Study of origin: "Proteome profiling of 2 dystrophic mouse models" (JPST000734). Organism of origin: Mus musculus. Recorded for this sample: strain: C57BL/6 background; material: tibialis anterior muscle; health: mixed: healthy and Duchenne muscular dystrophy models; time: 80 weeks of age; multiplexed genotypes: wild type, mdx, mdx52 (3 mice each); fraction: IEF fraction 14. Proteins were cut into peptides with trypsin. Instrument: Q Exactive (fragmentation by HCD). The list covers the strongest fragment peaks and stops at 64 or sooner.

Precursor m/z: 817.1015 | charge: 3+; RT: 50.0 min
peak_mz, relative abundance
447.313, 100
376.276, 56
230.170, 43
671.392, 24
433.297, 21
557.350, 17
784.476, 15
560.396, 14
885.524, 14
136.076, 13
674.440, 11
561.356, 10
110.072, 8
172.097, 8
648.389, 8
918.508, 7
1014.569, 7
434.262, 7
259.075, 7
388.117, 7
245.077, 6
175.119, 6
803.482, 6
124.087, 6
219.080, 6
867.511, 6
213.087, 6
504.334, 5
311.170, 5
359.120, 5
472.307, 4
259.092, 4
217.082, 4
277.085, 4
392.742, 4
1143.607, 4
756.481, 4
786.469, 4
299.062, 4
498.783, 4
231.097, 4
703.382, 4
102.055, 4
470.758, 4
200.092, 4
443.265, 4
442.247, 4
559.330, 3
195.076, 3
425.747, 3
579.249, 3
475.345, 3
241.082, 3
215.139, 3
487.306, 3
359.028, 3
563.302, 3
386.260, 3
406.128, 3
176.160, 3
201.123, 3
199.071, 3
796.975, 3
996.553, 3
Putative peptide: [TMT6plex]-VK[Succinyl]NLTEEM[Oxidation]AGLDENIAK[TMT6plex] (confidence 90%)
Modifications: a TMT 6/10/11-plex tag on the N-terminus, succinylation on K2, oxidation on M8 and a TMT 6/10/11-plex tag on K17
Calculated monoisotopic mass: 2448.2824 Da
Precursor mass error: +0.1 ppm
Residues the ladder does not order: V1-K2, M8-L11
Annotated peaks: 102.06 = Imm-E | 213.09 = int(TE-H2O) | 215.14 = int(LT) | 217.08 = int(DE-CO) | 219.08 = int(M[Oxidation]A) | 230.17 = intact tag | 231.10 = int(TE) | 241.08 = int(EE-H2O) | 245.08 = int(DE) | 259.08 = int(EM[Oxidation]-H2O) | 259.09 = int(EE) | 277.09 = int(EM[Oxidation]) | 359.12 = int(DEN) | 376.28 = y1 | 388.12 = int(EEM[Oxidation]-H2O) | 392.74 = b4 2+ | 406.13 = int(EEM[Oxidation]) | 434.26 = b5-H2O 2+ | 443.27 = b5 2+ | 447.31 = y2 | 498.78 = b6-H2O 2+ | 557.35 = b2 | 560.40 = y3 | 563.30 = b7-H2O 2+ | 671.39 = b3 | 674.44 = y4 | 756.48 = a4 | 784.48 = b4 | 803.48 = y5 | 867.51 = b5-H2O | 885.52 = b5 | 918.51 = y6 | 996.55 = b6-H2O | 1014.57 = b6 | 1143.61 = b7